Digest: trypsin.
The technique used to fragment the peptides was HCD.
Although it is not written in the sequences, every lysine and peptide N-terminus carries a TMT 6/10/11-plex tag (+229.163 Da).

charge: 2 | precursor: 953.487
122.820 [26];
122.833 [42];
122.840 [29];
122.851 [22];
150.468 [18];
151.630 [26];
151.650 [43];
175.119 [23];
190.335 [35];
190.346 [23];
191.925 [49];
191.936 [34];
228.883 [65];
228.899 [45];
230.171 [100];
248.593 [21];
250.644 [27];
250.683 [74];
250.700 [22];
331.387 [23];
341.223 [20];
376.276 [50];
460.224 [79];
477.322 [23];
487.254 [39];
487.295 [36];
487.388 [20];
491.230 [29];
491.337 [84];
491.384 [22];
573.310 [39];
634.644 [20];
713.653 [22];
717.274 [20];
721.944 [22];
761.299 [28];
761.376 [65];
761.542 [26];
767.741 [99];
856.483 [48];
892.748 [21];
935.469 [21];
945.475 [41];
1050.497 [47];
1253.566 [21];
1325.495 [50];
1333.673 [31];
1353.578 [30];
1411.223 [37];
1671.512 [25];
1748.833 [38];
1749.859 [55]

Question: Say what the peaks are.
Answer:
| m/z | ion |
|---|---|
| 230.171 | whole tag |
| 376.276 | y1 |
| 460.224 | b2 |
| 477.322 | y2 |
| 573.310 | b3 |
| 856.483 | y5 |
| 935.469 | b6 |
| 1050.497 | b7 |
| 1333.673 | y9 |

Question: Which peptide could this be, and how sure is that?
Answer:
* DDLFNTDFTMTK (very high, 99%)

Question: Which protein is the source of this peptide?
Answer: Aminopeptidase (CYJ91_13175, A0AAP8IZ23), residues 340 to 351; the same sequence is also encoded elsewhere (other genes: 2).